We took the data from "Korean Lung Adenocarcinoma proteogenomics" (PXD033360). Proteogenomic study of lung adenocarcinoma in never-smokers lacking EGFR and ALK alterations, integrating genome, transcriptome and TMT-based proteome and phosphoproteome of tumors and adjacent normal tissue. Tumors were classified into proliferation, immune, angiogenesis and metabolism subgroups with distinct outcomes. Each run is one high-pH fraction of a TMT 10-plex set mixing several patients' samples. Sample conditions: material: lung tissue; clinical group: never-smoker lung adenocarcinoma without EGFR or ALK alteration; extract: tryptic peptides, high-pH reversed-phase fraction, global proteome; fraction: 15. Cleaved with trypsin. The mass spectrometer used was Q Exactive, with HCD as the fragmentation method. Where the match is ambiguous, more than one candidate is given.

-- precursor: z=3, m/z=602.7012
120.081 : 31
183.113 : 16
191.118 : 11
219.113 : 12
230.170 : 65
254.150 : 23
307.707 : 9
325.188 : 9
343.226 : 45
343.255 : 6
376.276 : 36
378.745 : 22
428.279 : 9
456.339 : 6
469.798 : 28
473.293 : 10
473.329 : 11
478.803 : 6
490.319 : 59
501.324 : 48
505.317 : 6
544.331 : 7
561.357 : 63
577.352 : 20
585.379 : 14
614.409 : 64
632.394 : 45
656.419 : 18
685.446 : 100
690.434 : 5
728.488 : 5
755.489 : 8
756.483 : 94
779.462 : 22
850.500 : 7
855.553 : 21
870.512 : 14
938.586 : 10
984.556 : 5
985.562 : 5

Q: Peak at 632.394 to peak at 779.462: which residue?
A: A difference of 147.068 is observed; it matches phenylalanine (F), residue mass 147.068.

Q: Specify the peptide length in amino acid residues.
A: 14 residues.

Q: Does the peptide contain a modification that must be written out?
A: Yes. On the peptide: a TMT 6/10/11-plex tag on the N-terminus and a TMT 6/10/11-plex tag on K14.

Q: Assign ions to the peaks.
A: [(120.081, "immonium F"), (191.118, "internal AF-CO"), (219.113, "internal AF"), (230.170, "tag ion"), (376.276, "y1"), (473.293, "y2-NH3"), (473.329, "a3"), (490.319, "y2"), (501.324, "b3"), (544.331, "y3-NH3"), (561.357, "y3"), (614.409, "b4"), (632.394, "y4"), (685.446, "b5"), (728.488, "a6"), (756.483, "b6"), (779.462, "y5"), (850.500, "y6"), (855.553, "b7"), (938.586, "b8-H2O")]

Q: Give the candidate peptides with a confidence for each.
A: [TMT6plex]-TGIIAAVTAFAANK[TMT6plex] - confident

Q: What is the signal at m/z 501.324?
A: m/z: 501.324 | Ion: b3 | Description: the first 3 residues (TGI), charge 1+

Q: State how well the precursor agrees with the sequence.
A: Taking 602.7012 as the calculated m/z, the error equals +0.1 ppm.

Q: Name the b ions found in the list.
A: b3, b4, b5, b6 and b7.